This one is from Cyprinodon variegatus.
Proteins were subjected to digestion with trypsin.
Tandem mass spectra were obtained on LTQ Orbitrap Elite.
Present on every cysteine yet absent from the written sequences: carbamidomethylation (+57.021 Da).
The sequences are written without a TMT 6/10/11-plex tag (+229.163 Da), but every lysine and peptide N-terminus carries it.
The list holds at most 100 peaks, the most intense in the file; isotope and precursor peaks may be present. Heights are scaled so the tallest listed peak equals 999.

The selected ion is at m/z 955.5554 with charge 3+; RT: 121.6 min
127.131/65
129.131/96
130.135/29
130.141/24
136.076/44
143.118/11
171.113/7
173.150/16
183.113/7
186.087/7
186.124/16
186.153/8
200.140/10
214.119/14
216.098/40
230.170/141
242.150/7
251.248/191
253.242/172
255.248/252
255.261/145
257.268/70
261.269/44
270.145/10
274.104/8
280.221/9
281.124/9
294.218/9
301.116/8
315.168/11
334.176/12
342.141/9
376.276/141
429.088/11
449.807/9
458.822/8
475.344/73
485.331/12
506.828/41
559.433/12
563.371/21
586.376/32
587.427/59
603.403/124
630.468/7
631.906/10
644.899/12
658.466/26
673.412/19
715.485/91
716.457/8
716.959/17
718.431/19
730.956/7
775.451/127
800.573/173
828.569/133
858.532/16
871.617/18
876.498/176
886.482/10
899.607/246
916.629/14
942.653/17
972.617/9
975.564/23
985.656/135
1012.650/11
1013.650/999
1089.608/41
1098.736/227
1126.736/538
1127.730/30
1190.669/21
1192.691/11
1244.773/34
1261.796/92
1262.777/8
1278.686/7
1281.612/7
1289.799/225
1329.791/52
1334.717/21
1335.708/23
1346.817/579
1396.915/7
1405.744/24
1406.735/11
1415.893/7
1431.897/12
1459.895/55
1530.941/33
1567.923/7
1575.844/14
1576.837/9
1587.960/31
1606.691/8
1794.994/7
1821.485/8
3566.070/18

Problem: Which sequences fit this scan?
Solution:
#1 KAGIANLYGIAGSTNVTGDQVK | 0.99

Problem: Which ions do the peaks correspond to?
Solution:
127.131 tag reporter
129.131 tag reporter
130.135 tag reporter
130.141 tag reporter
136.076 Y immonium
143.118 int GI-CO
171.113 int GI
186.087 int AN
186.124 int NV-CO
214.119 int NV
216.098 int TN
230.170 intact tag
242.150 int AGI
274.104 int TGD
294.218 b1++
301.116 int GDQ
315.168 int TNV
334.176 int LYG
376.276 y1+
475.344 y2+
559.433 a1+
586.376 y3-NH3+
587.427 b1+
603.403 y3+
630.468 a2+
658.466 b2+
715.485 b3+
718.431 y4+
775.451 y5+
800.573 a4+
828.569 b4+
871.617 a5+
876.498 y6+
899.607 b5+
975.564 y7+
985.656 a6+
1013.650 b6+
1089.608 y8+
1098.736 a7+
1126.736 b7+
1127.730 b7+ isotope
1261.796 a8+
1289.799 b8+
1329.791 b9-NH3+
1334.717 y11+
1346.817 b9+
1405.744 y12+
1406.735 y12+ isotope
1459.895 b10+
1530.941 b11+
1575.844 y14+
1576.837 y14+ isotope
1587.960 b12+

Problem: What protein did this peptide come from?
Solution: Fructose-1,6-bisphosphatase 1 (A0A3Q2C6C7), residues 74 to 95 (shared; other genes: 1).

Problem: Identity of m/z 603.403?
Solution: At m/z 603.403 the ion is y3+, which denotes the last 3 residues (QVK), charge 1+.

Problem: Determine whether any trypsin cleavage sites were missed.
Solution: 1 missed, following K1.

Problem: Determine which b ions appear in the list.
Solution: b1, b2, b3, b4, b5, b6, b7, b8, b9, b10, b11 and b12.